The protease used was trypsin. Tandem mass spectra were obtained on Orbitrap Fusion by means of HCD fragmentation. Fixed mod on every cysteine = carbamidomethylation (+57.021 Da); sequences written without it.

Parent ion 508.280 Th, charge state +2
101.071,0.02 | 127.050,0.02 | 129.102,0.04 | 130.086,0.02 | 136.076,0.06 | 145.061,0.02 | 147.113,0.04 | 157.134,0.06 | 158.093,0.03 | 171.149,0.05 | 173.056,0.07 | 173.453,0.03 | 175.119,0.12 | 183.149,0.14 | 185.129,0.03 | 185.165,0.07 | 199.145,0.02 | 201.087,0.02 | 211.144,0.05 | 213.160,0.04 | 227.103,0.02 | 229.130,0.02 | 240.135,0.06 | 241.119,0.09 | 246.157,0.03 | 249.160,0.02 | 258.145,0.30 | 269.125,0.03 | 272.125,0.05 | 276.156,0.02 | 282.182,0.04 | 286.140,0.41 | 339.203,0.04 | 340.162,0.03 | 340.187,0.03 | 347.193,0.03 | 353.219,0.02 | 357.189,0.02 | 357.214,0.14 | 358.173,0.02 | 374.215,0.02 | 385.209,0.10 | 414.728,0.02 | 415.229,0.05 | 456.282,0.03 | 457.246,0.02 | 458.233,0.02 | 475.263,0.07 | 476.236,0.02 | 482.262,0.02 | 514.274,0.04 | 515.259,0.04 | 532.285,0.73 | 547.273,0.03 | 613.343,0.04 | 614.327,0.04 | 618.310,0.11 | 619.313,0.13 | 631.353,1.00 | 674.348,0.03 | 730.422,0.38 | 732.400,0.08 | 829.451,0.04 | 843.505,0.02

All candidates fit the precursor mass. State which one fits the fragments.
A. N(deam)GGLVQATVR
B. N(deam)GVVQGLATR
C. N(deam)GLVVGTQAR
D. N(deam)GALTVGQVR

C - N(deam)GLVVGTQAR.

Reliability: confident, 98%
Assignments: 175.119 [y1 +R]; 246.157 [y2 +A]; 374.215 [y3 +Q]; 475.263 [y4 +T]; 532.285 [y5 +G]; 631.353 [y6 +V]; 730.422 [y7 +V]; 843.505 [y8 +L]; 173.056 [b2 +N(deam)G]; 286.140 [b3 +L]; 385.209 [b4 +V]; 158.093 [y1-NH3]; 229.130 [y2-NH3]; 357.189 [y3-NH3]; 458.233 [y4-NH3]; 514.274 [y5-H2O]; 515.259 [y5-NH3]; 613.343 [y6-H2O]; 614.327 [y6-NH3]; 145.061 [a2]; 258.145 [a3]; 357.214 [a4]; 171.149 [VV-CO internal]; 185.165 [LV-CO internal]; 199.145 [VV internal]; 213.160 [LV internal]; 358.173 [GTQA internal]; 101.071 [imm(Q)]